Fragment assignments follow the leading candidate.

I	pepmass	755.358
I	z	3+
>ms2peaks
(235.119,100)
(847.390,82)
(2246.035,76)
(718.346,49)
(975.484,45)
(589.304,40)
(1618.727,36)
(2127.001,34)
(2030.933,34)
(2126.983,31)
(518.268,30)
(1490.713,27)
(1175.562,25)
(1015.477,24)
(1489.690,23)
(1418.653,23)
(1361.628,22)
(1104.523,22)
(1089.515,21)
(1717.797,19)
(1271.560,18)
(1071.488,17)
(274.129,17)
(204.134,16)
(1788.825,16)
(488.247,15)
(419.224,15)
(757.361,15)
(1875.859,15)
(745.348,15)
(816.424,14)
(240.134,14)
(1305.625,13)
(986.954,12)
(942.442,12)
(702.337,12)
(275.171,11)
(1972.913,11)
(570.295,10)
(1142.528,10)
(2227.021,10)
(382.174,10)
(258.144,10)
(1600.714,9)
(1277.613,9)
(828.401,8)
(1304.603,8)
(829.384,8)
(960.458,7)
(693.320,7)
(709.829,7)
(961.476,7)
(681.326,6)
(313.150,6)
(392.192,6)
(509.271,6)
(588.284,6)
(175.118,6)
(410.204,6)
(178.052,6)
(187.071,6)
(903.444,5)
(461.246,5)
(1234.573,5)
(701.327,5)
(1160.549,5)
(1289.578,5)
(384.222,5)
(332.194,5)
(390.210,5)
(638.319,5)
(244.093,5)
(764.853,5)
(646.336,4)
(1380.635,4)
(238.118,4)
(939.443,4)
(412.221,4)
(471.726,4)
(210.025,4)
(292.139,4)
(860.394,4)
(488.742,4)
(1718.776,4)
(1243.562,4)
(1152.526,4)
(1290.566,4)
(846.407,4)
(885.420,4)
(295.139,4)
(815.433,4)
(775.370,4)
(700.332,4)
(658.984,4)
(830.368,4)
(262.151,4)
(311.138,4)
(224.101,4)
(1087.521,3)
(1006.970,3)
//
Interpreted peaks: y1 at 175.118; y2 at 262.151; y3 at 390.210; y4 at 461.246; y5 at 518.268; y6 at 589.304; y7 at 718.346; y8 at 847.390; y9 at 975.484; y9^2+ at 488.247; y10 at 1104.523; y11 at 1175.562; y11^2+ at 588.284; y12 at 1304.603; y13 at 1361.628; y13^2+ at 681.326; y14 at 1418.653; y14^2+ at 709.829; y15 at 1489.690; y15^2+ at 745.348; y16 at 1618.727; y17 at 1717.797; y18 at 1788.825; y19 at 1875.859; y20 at 1972.913; y20^2+ at 986.954; y21^2+ at 1015.477; y22 at 2127.001; b2 at 235.119; b3 at 292.139; b7 at 646.336; b8 at 775.370; b9 at 846.407; b10 at 903.444; b11 at 960.458; b13 at 1160.549; b14 at 1289.578; y7-18 at 700.332; y7-17 at 701.327; y8-18 at 829.384; y8-17 at 830.368; y16-18 at 1600.714; y21-17^2+ at 1006.970; b3-18 at 274.129; b8-18 at 757.361; b9-18 at 828.401; b10-18 at 885.420; b11-18 at 942.442; b11-18^2+ at 471.726; b12-18 at 1071.488; b13-18 at 1142.528; b14-18 at 1271.560; b16-18^2+ at 764.853; GE internal at 187.071; EK-18 internal at 240.134; GGE internal at 244.093; EK internal at 258.144; GPSA internal at 313.150; PGPSA internal at 410.204; PGPSAV internal at 509.271
Candidates, best first:
* HPGPSAVEAGGEAEKEEAGAQSR, confident
Modified residues: none; Molecular formula: C92H146N30O37; Theoretical neutral mass: 2263.0465 Da; Share of listed intensity explained: 69%; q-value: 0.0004; Measured neutral mass: 2263.052 Da; Residues the ladder does not order: none

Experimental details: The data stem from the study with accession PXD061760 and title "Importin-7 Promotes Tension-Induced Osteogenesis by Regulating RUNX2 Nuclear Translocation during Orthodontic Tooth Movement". Sample species: Rattus norvegicus. BMSCs after 24 h cyclic tensile strain lysed in IP buffer; immunoprecipitation with anti-IPO7 or IgG on Protein A/G magnetic beads; LC-MS/MS on Q Exactive with HCD fragmentation. Sample details: material: bone marrow mesenchymal stem cells (lysate); pull-down: IgG control; extract: immunoprecipitate. Proteins were subjected to digestion with trypsin. Spectra were acquired on Q Exactive. Fragment peaks have been charge-reduced to 1+ wherever their charge could be determined.